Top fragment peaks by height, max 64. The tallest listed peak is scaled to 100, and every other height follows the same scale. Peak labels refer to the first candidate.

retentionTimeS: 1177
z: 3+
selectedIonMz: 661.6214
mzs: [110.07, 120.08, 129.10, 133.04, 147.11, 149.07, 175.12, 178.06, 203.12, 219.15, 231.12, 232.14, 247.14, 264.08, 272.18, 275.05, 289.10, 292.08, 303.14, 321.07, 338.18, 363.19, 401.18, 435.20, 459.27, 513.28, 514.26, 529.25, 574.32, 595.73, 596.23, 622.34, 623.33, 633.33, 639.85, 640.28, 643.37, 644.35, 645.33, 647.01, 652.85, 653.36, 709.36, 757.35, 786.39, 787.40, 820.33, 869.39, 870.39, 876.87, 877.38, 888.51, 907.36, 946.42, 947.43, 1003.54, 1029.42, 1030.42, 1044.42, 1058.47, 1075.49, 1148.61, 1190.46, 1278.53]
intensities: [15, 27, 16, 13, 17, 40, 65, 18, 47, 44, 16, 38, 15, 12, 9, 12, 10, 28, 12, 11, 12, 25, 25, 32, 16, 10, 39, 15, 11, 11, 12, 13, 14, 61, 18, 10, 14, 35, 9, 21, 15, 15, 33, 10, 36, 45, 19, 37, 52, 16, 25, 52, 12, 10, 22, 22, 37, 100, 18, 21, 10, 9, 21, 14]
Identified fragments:
- 110.07: H immonium
- 175.12: y1
- 203.12: a2
- 231.12: b2
- 820.33: y6
- 876.87: y14²⁺
- 877.38: y14²⁺+i
- 907.36: y7
- 1044.42: y8
- 1278.53: y10
ID: MVLTEMPHHSEEEEER
How sure: 90%
Also possible: none in contention
Mods: none
Chemical formula: C81H127N23O31S2
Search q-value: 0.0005
Source protein: Stalled ribosome sensor GCN1 (GCN1, A0A3Q1N191)
Species: Bos taurus
Measured neutral mass: 1981.842 Da
Stretches of unproven order: M1-V2, L3-M6, P7-H8
Likely co-fragmented peptide: MC[+57.0215]C[+57.0215]C[+57.0215]SYNIGR/2 at m/z 660.75, with y2 232.14, b2 292.08, y4 459.27, y6 709.36, y7 869.39, y8 1029.42

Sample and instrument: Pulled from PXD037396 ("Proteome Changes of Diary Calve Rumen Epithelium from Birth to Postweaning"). The sample was obtained from Bos taurus. Conditions of this sample: strain: Holstein; material: rumen epithelium. Cleaved with trypsin. The instrument was Q Exactive HF, and the fragmentation method was HCD.